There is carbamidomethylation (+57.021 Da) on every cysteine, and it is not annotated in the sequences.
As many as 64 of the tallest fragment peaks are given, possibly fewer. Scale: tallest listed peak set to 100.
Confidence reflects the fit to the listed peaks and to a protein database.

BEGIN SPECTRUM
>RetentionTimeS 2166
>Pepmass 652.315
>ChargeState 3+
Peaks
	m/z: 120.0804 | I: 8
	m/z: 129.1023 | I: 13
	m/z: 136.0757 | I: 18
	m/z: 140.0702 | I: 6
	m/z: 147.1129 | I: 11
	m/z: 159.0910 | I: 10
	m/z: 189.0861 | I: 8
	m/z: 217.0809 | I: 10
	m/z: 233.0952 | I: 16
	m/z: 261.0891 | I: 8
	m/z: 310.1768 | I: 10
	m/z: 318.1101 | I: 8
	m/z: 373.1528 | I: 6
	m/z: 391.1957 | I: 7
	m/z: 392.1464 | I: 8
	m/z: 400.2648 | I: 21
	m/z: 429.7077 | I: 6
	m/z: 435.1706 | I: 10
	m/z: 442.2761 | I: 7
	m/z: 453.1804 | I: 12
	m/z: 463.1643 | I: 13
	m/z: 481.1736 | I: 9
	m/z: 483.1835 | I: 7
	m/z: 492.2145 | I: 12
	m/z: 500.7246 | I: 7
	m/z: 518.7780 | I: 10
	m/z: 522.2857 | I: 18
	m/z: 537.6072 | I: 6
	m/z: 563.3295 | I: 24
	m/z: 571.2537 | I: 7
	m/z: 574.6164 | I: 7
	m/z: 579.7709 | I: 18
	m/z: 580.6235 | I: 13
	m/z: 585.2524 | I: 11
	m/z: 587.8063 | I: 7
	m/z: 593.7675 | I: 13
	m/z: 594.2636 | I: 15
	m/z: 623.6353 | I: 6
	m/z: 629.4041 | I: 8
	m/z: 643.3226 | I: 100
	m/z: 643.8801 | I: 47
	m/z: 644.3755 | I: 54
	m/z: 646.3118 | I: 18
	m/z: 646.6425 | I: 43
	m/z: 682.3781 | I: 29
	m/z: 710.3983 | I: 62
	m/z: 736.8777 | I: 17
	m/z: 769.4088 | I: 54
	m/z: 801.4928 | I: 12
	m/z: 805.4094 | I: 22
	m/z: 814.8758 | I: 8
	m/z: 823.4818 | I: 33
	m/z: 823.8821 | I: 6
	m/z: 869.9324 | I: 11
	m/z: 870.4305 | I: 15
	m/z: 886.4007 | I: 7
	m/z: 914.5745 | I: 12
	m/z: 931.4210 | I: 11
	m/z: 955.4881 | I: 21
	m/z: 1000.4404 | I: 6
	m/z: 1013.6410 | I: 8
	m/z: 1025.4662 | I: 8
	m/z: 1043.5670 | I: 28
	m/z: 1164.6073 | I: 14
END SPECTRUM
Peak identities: 769.41 -> y7, 646.64 -> prec-NH3^3+, 682.38 -> y6, 805.41 -> y14^2+, 955.49 -> y8, 646.31 -> prec-H2O^3+, 136.08 -> Y immonium, 736.88 -> y13^2+, 870.43 -> y15^2+ 13C, 594.26 -> b10^2+ 13C, 593.77 -> b10^2+, 129.10 -> y1-H2O, 492.21 -> b9-NH3^2+, 147.11 -> y1, 585.25 -> b10-NH3^2+, 869.93 -> y15^2+, 310.18 -> y2, 217.08 -> b2, 159.09 -> W immonium, 189.09 -> a2, 814.88 -> b15-NH3^2+, 120.08 -> F immonium, 500.72 -> b9^2+, 886.40 -> b8, 483.18 -> b4, 1000.44 -> b9
Sequence: SEEHGKAFNWSSALTYK (near certain)
Intensity explained: 38%; Bond coverage: 9 of 16; Stretches of unproven order: S1-E2, G5-F8, S12-T15

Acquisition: Sample conditions: run type: standard. Ion dissociation was performed by HCD. The peptides are synthetic standards.